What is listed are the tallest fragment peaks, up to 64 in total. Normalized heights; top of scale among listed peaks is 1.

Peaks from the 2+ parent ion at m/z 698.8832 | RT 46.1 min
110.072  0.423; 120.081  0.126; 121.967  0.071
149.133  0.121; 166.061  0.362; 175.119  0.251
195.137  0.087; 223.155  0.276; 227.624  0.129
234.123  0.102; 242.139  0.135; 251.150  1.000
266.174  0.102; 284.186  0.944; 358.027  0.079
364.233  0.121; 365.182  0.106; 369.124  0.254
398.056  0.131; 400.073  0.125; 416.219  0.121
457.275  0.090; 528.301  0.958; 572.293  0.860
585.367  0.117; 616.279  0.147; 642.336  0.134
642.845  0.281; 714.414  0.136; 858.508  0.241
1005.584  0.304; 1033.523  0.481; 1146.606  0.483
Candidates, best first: {"IHLGFDEPISLR": "high"}
PTMs: none
Calculated monoisotopic mass: 1395.7510 Da
Precursor error: +0.6 ppm
Intensity explained: 38%
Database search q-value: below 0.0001
From protein: Glycerol-3-phosphate acyltransferase (MXAN_3288, Q1D786)
Position in protein: 507-518
Species: Myxococcus xanthus
Precursor neutral mass: 1395.752 Da
Order not fixed by the main ion series: G4-D6, P8-L11
Peak annotations: 110.07 (Imm-H), 120.08 (Imm-F), 175.12 (y1), 223.16 (a2), 251.15 (b2), 364.23 (b3), 585.37 (y5), 642.34 (y11^2), 714.41 (y6), 1033.52 (y9), 1146.61 (y10)

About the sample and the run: Source species: Myxococcus xanthus DK 1622. Sample details: strain: DK1622 derivative. For digestion, trypsin was used. Which instrument? Q Exactive.